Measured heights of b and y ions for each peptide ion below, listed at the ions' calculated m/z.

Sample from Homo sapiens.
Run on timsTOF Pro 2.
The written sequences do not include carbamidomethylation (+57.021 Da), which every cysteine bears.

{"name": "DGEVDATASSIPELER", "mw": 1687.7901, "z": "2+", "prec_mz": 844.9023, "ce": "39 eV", "mz": [302.098, 401.167, 516.194, 587.231, 643.341, 688.278, 759.316, 843.457, 846.348, 930.489, 1001.526, 1102.574, 1173.611, 1288.638, 1387.706], "ab": [100, 86, 98, 76, 85, 92, 78, 67, 16, 51, 59, 13, 73, 58, 54], "ann": ["b3", "b4", "b5", "b6", "y5", "b7", "b8", "y7", "b9", "y8", "y9", "y10", "y11", "y12", "y13"]}

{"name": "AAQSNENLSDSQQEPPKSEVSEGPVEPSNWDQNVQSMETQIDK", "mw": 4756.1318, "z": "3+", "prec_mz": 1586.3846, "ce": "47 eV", "mz": [951.445, 956.438, 1030.444, 1178.572, 1502.635], "ab": [37, 37, 53, 100, 51], "ann": ["y8", "b18^2+", "b10", "y10", "b14"]}

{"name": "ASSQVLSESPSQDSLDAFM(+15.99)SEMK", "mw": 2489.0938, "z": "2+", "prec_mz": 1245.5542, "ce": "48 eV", "mz": [278.153, 374.167, 473.235, 494.228, 586.320, 641.263, 673.352, 788.332, 802.394, 889.426, 1087.480, 1201.570], "ab": [84, 100, 62, 51, 36, 59, 34, 67, 87, 42, 46, 38], "ann": ["y2", "b4", "b5", "y4", "b6", "y5", "b7", "y6", "b8", "b9", "y9", "b12"]}

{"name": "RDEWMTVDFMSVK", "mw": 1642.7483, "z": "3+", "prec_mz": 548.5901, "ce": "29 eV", "mz": [587.257, 611.322, 718.298, 726.349, 819.345, 825.417, 926.465, 1033.441], "ab": [100, 50, 76, 15, 58, 41, 37, 22], "ann": ["b4", "y5", "b5", "y6", "b6", "y7", "y8", "b8"]}